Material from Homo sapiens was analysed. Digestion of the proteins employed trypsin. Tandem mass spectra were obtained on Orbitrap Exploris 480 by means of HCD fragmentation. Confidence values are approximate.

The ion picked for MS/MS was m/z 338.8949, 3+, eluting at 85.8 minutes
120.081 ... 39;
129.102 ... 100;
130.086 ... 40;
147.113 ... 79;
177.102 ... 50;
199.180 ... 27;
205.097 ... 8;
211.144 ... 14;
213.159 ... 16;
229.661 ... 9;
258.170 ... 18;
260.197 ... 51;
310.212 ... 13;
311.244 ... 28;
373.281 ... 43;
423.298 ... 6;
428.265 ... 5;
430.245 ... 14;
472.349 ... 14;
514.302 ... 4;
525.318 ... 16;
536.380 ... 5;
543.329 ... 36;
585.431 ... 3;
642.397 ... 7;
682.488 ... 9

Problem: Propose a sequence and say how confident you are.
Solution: GFKPLVLLK (confidence 0.99)

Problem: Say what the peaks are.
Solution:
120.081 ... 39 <F immonium>;
129.102 ... 100 <y1-18>;
130.086 ... 40 <y1-17>;
147.113 ... 79 <y1>;
177.102 ... 50 <a2>;
199.180 ... 27 <?>;
205.097 ... 8 <b2>;
211.144 ... 14 <int(PL)>;
213.159 ... 16 <int(LV)>;
229.661 ... 9 <?>;
258.170 ... 18 <?>;
260.197 ... 51 <y2>;
310.212 ... 13 <int(PLV)>;
311.244 ... 28 <?>;
373.281 ... 43 <y3>;
423.298 ... 6 <int(PLVL)>;
428.265 ... 5 <?>;
430.245 ... 14 <b4>;
472.349 ... 14 <y4>;
514.302 ... 4 <?>;
525.318 ... 16 <b5-18>;
536.380 ... 5 <int(PLVLL)>;
543.329 ... 36 <b5>;
585.431 ... 3 <y5>;
642.397 ... 7 <b6>;
682.488 ... 9 <y6>

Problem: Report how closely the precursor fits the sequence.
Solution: The computed m/z is 338.8952; the error is therefore -0.9 ppm.

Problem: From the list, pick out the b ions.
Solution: b2, b4, b5 and b6.

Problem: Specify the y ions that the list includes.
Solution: y1, y2, y3, y4, y5 and y6.